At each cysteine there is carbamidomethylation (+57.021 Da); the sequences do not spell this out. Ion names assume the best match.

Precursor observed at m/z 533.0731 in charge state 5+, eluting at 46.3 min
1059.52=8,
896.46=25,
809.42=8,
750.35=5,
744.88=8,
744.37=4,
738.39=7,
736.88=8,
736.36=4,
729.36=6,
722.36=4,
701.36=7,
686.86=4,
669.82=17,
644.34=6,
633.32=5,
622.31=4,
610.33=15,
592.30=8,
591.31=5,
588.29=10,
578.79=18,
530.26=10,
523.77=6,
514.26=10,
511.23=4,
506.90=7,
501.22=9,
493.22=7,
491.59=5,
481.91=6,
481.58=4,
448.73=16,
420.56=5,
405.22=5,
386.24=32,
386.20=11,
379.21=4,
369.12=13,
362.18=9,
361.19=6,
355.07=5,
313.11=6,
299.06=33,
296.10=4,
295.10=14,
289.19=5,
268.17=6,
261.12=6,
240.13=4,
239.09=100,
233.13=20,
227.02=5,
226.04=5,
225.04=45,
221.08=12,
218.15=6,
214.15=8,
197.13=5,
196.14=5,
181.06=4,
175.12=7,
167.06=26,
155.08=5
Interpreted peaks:
y2 +AK: 218.15
y3 +A: 289.19
y4 +P: 386.24
y6 +SH: 610.33
y7 +Q: 738.39
y8 +A: 809.42
y8^2: 405.22
y9 +S: 896.46
y9^2: 448.73
y10 +Y: 1059.52
y10^2: 530.26
y11^2 +P: 578.79
y11^3: 386.20
y12^2 +S: 622.31
b3 +QIH: 379.21
b3-18: 361.19
b3-17: 362.18
b4-17: 493.22
b5-18: 591.31
b5-17: 592.30
b6-17: 729.36
b11-17^2: 644.34
b12-17^2: 701.36
b13-18^2: 744.37
b13-17^2: 744.88
a2: 214.15
int PAA: 240.13
int PGL: 268.17
Proposed peptide: QIHMVHKPGLYNSPYSAQSHPAAK - 0.90
Modified residues: none
Chemical formula: C119H181N35O33S
Monoisotopic mass: 2660.3282 Da
Matched intensity: 37%
Bond coverage: 11 of 23
Source protein: Sorbin and SH3 domain-containing protein 2 (Sorbs2, Q3UTJ2)
Position in protein: 204-227
Observed mass: 2660.329 Da
Order not fixed by the main ion series: Q1-H3, M4-N12, S19-H20, A23-K24

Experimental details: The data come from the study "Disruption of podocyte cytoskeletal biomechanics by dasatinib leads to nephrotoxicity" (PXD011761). Organism(s): Mus musculus. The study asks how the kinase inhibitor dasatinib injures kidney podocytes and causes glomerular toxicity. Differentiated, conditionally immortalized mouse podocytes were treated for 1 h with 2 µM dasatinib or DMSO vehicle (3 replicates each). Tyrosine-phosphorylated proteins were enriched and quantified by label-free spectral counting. Sample conditions: strain: conditionally immortalized mouse podocyte line; material: differentiated podocytes (cultured cells); treatment: dasatinib; dose: 2 µM; time: 1 h treatment; extract: phosphotyrosine immunoprecipitation, in-gel trypsin digest. Enzymatic digestion was performed using trypsin. Note that the instrument was Q Exactive.